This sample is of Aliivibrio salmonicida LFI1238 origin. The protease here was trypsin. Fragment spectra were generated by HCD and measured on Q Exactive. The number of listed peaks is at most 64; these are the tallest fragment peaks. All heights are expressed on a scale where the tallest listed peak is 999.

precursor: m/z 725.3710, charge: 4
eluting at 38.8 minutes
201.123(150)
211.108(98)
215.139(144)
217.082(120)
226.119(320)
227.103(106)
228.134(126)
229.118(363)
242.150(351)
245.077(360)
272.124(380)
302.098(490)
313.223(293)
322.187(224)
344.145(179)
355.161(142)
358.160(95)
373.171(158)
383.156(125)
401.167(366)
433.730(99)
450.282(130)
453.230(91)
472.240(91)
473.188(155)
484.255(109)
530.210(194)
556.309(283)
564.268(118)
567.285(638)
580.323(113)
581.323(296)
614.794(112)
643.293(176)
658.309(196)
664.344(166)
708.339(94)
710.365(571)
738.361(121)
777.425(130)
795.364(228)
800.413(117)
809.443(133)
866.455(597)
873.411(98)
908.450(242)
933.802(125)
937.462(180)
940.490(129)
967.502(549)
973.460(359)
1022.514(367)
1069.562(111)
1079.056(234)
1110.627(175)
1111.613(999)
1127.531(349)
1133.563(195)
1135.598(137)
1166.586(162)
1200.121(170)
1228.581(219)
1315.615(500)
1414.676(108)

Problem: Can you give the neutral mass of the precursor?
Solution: (m/z − 1.00728) × 4 = 2897.455 Da.

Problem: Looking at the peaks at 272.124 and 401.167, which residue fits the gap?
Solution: Gap 129.043: glutamate (E), residue mass 129.043.

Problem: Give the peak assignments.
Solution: y3 at 450.282; y4 at 581.323; y5 at 710.365; y7 at 866.455; y7^2+ at 433.730; y8 at 967.502; y8^2+ at 484.255; y9 at 1127.531; y9^2+ at 564.268; y10 at 1228.581; y10^2+ at 614.794; y11 at 1315.615; y11^2+ at 658.309; y12 at 1414.676; y15^2+ at 873.411; y16^2+ at 937.462; y18^2+ at 1022.514; y19^2+ at 1079.056; y20^2+ at 1135.598; y21^2+ at 1200.121; y21^3+ at 800.413; y25^3+ at 933.802; b3 at 272.124; b4 at 401.167; b4-H2O at 383.156; a4 at 373.171; internal-TV at 201.123; internal-EV-H2O at 211.108; internal-DE-CO at 217.082; internal-EV at 229.118; internal-DE at 245.077; internal-GDE at 302.098; internal-DEV at 344.145; internal-EVE at 358.160; internal-DEVE at 473.188

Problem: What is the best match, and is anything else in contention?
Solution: VGDEVEIIGIKETTVSTC[Carbamidomethyl]TGVEMFRK
Confidence: 99%
Likely also present: FGIPQISTGDM[Oxidation]LR/2 at m/z 725.87, with y6 at 708.339; y7 at 795.364; y8 at 908.450; y10 at 1133.563